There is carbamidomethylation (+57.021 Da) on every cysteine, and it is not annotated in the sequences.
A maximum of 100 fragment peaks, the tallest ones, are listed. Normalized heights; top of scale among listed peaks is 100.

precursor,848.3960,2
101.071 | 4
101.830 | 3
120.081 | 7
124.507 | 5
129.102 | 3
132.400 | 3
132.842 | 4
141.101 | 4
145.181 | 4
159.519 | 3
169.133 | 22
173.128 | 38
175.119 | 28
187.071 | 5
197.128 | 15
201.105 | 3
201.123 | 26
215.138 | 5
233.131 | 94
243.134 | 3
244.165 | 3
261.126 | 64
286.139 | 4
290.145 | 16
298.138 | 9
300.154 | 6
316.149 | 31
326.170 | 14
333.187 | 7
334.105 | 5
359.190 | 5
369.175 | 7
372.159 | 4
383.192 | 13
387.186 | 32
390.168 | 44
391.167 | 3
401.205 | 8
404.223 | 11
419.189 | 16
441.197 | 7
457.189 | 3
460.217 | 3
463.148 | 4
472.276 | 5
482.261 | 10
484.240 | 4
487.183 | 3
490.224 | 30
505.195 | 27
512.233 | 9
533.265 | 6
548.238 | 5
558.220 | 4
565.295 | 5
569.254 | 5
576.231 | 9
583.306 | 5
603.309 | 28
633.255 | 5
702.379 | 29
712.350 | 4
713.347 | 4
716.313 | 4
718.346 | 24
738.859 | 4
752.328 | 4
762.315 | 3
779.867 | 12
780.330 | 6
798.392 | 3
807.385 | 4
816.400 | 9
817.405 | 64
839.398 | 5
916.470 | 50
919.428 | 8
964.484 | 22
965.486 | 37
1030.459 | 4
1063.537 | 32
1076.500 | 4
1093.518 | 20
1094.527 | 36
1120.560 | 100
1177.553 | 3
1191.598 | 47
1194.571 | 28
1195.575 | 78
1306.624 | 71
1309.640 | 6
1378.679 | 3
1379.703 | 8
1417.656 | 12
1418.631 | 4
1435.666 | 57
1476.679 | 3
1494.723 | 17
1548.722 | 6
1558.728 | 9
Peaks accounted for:
- F immonium, 120.08
- y1, 175.12
- int. DA, 187.07
- b2-CH4SO, 197.13
- int. LE-CO, 215.14
- a2, 233.13
- int. LE, 243.13
- b2, 261.13
- y2, 290.15
- b3-CH4SO, 326.17
- b3-H2O, 372.16
- b3, 390.17
- y3, 419.19
- b4-CH4SO, 441.20
- b4-H2O, 487.18
- y4, 490.22
- b4, 505.20
- b5-CH4SO, 512.23
- a5, 548.24
- b5-H2O, 558.22
- b6-CH4SO, 569.25
- b5, 576.23
- y5, 603.31
- b6, 633.26
- y6, 702.38
- b7-H2O, 762.32
- p-CH4SO^2, 816.40
- y7, 817.41
- p-H2O^2, 839.40
- y8, 916.47
- y9, 1063.54
- y10, 1120.56
- y11, 1191.60
- y12, 1306.62
- y13-H2O, 1417.66
- y13-NH3, 1418.63
- y13, 1435.67
Sequence: M(ox)LEDAGFVDVLAEDR 99%
Mods: oxidation on M1; Precursor mass error: -2.8 ppm; Cleavages seen: 13 of 14; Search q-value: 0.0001; Order not fixed by the main ion series: M1-L2
Further peaks fit a co-eluting peptide: TVDALTEFVNAEAGTR, charge 2, m/z 847.42; its peaks: b2 201.12, b3 316.15, y3 333.19, b4 387.19, y4 404.22, y5 533.27, y7 718.35, y9 964.48, y10 1093.52, y11 1194.57

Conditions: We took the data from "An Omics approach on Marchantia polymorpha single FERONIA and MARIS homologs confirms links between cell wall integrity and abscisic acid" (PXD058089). organism=Marchantia polymorpha. Sample conditions: run type: fraction series; material: thallus with rhizoids; pooled conditions: Tak-1, Tak-2, Mpfer-1, Mpmri-1; extract: strong cation exchange fractionation; fraction: SCX fraction 6. The digest was prepared with trypsin. The peptide ions were fragmented by HCD; the mass spectrometer was Q Exactive Plus.